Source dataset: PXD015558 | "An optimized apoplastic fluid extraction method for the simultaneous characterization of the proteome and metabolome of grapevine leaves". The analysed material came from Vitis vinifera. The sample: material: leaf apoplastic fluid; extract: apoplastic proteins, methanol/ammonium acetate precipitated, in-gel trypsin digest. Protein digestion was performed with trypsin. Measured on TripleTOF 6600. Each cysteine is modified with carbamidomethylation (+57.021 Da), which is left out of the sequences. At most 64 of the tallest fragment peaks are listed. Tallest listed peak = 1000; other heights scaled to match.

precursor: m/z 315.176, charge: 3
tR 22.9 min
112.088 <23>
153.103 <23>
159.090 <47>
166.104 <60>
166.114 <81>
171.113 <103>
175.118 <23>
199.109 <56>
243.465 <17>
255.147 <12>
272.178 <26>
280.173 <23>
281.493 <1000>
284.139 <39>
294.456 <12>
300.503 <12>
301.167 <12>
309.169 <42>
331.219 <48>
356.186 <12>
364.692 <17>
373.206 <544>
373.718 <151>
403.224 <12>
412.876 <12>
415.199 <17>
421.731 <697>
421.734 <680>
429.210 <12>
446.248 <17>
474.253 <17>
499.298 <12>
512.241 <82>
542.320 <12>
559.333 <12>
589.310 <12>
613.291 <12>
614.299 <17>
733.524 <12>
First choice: TPWLDRR
Reliability: secure
Modified residues: none; Chemical formula: C42H66N14O11; Backbone bonds with an ion: 6 of 6; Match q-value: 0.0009; Precursor neutral mass: 942.506 Da
Peaks accounted for: 281.493 y6+++ | 421.734 y6++ | 373.206 y5++ | 171.113 a2 | 166.114 y2++ | 199.109 b2 | 331.219 y2 | 159.090 imm. W | 309.169 prec-H2O+++ | 284.139 internal PW | 112.088 imm. R-NH3 | 175.118 y1 | 280.173 y4++ | 364.692 y5-NH3++ | 415.199 internal WLD | 446.248 y3 | 429.210 y3-NH3 | 559.333 y4 | 613.291 b5